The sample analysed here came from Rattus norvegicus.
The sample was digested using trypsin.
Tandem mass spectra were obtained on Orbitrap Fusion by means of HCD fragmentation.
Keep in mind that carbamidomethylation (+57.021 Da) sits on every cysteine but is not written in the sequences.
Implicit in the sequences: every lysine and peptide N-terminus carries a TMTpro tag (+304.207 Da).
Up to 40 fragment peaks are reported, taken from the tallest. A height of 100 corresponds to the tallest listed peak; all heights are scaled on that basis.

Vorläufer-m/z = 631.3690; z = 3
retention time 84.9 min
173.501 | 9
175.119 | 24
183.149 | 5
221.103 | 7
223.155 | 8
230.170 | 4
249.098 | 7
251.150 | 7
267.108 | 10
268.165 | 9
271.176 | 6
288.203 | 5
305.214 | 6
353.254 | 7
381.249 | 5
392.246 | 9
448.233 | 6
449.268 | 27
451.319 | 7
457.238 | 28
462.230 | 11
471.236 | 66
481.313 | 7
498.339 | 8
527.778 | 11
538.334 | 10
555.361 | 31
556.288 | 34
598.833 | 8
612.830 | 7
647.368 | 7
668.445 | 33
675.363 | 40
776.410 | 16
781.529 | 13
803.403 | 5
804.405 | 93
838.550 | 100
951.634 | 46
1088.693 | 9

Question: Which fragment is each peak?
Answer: 838.550 -> y8, 804.405 -> b5, 471.236 -> b6^2+, 951.634 -> y9, 675.363 -> b4, 556.288 -> b8^2+, 668.445 -> y6, 555.361 -> y5, 449.268 -> b2, 175.119 -> y1, 776.410 -> a5, 781.529 -> y7, 527.778 -> b7^2+, 462.230 -> b6-H2O^2+, 267.108 -> int EH, 538.334 -> y5-NH3, 392.246 -> b1, 268.165 -> int LGP, 1088.693 -> y10, 223.155 -> int HL-CO, 498.339 -> y4, 612.830 -> b9^2+, 647.368 -> a4, 251.150 -> int HL, 481.313 -> y4-NH3, 249.098 -> int EH-H2O, 305.214 -> intact tag, 271.176 -> y2-NH3, 381.249 -> int ILGP, 288.203 -> y2

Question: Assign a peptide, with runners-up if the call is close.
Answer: SGPEEHLGILGPLIR (secure)

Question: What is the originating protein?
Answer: Hephaestin (Heph, Q920H8), residues 800 to 814.